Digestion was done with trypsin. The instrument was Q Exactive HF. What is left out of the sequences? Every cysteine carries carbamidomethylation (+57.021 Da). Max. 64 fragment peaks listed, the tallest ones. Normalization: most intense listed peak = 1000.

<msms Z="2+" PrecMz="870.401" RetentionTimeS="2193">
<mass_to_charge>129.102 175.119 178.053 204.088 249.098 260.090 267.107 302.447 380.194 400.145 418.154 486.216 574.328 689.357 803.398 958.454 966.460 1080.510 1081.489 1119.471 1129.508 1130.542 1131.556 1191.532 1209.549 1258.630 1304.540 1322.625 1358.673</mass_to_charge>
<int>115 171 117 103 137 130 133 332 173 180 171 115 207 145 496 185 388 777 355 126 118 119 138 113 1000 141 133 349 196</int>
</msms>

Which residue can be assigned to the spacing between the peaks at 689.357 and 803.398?
Measured gap 114.041 versus residue mass 114.043: a match to asparagine (N).

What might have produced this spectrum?
  TGSGDIENYNDATQVR [90%]

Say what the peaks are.
175.119 y(1)
400.145 b(5)-18
418.154 b(5)
574.328 y(5)
689.357 y(6)
803.398 y(7)
966.460 y(8)
1080.510 y(9)
1191.532 y(10)-18
1209.549 y(10)
1322.625 y(11)

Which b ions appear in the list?
b5.

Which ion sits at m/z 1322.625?
Peak at m/z 1322.625, assigned y(11): the last 11 residues (IENYNDATQVR), charge 1+.